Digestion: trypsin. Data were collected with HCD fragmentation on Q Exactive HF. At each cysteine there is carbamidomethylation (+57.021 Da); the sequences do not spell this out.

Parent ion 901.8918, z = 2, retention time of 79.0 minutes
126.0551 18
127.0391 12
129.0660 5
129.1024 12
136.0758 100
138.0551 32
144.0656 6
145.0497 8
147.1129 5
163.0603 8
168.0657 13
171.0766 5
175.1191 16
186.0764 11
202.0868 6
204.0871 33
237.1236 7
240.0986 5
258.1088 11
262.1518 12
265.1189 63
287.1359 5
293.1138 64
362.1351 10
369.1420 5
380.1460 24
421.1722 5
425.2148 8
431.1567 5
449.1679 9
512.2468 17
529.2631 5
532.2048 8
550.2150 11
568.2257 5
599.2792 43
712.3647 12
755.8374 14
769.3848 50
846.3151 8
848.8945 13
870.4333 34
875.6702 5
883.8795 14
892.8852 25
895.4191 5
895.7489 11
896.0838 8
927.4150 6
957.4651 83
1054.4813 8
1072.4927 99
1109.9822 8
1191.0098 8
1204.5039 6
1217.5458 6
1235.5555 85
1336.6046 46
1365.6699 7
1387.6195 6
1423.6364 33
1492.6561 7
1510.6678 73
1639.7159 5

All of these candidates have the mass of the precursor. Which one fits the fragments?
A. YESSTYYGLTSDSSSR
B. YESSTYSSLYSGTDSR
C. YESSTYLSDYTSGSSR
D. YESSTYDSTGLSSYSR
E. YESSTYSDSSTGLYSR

Candidate D: YESSTYDSTGLSSYSR. Tally of matched b and y ions: 12 for A, 12 for B, 12 for C, 21 for D and 14 for E.

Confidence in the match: 99%
Matched peaks: 136.0758 -> imm. Y, 1072.4927 -> y10, 1235.5555 -> y11, 957.4651 -> y9, 1510.6678 -> y14, 293.1138 -> b2, 265.1189 -> a2, 769.3848 -> y7, 1336.6046 -> y12, 599.2792 -> y5, 870.4333 -> y8, 1423.6364 -> y13, 892.8852 -> p-H2O²⁺, 380.1460 -> b3, 512.2468 -> y4, 175.1191 -> y1, 755.8374 -> y14²⁺, 262.1518 -> y2, 712.3647 -> y6, 550.2150 -> b5-H2O, 362.1351 -> b3-H2O, 449.1679 -> b4-H2O, 425.2148 -> y3, 846.3151 -> b7, 1054.4813 -> y10-H2O, 1492.6561 -> y14-H2O, 1217.5458 -> y11-H2O, 1204.5039 -> b11, 1639.7159 -> y15, 568.2257 -> b5